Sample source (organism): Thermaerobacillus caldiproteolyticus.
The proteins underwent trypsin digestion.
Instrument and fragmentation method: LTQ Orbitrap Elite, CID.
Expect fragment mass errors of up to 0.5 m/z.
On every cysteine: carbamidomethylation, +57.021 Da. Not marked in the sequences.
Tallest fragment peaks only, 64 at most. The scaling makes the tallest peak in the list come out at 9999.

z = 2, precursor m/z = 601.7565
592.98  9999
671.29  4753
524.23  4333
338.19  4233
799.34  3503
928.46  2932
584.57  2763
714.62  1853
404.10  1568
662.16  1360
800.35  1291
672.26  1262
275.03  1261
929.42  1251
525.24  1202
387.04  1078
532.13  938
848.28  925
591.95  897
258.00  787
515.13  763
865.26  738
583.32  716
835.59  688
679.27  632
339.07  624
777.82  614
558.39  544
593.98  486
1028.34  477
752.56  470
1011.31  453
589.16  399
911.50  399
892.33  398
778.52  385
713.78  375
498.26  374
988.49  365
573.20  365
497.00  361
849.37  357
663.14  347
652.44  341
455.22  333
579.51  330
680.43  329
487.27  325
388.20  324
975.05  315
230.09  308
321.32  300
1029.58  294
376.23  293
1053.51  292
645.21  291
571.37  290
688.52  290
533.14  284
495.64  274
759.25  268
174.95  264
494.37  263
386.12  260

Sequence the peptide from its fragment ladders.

Since the precursor at m/z 601.7565 has charge 2+, its neutral mass is 1201.498 Da.

Here is the y series, read from the C-terminus and starting from water plus a proton (19.018):
y1 174.95: +155.93 = R
y2 338.19: +163.24 = Y
y3 524.23: +186.04 = W
y4 671.29: +147.06 = F
y5 799.34: +128.05 = K/Q
y6 928.46: +129.12 = E
How far from the last y ion to MH+? 274.05 = a gap that may be C(+57.02) + N, or H + H (this step gives no order)

b-ion series, N-terminus onward, starting at 1.007 (a proton):
b2 275.03: +274.02 = a gap that may be C(+57.02) + N, or H + H (this step gives no order)
b3 404.10: +129.07 = E
b4 532.13: +128.03 = K/Q
b5 679.27: +147.14 = F
b6 865.26: +185.99 = W
b7 1028.34: +163.08 = Y
From the final b ion to the whole peptide (MH+ minus water): 156.16 = R

What the steps support is (274.02 Da)E(K/Q)FWYR; they leave the rest open.

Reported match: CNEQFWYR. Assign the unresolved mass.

274.02: C(+57.02)N, 274.074 by calculation
Total: 1201.497 Da calculated, 1201.498 Da from the precursor.

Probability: 0.99
Peaks accounted for:
| m/z | ion |
|---|---|
| 174.95 | y1 |
| 258.00 | b2-17 |
| 275.03 | b2 |
| 338.19 | y2 |
| 376.23 | a3 |
| 386.12 | b3-18 |
| 387.04 | b3-17 |
| 388.20 | b3-17 isotope |
| 404.10 | b3 |
| 515.13 | b4-17 |
| 524.23 | y3 |
| 525.24 | y3 isotope |
| 532.13 | b4 |
| 533.14 | b4 isotope |
| 592.98 | prec-18(2+) |
| 662.16 | b5-17 |
| 663.14 | b5-17 isotope |
| 671.29 | y4 |
| 672.26 | y4 isotope |
| 679.27 | b5 |
| 680.43 | b5 isotope |
| 799.34 | y5 |
| 800.35 | y5 isotope |
| 848.28 | b6-17 |
| 849.37 | b6-17 isotope |
| 865.26 | b6 |
| 928.46 | y6 |
| 929.42 | y6 isotope |
| 1011.31 | b7-17 |
| 1028.34 | b7 |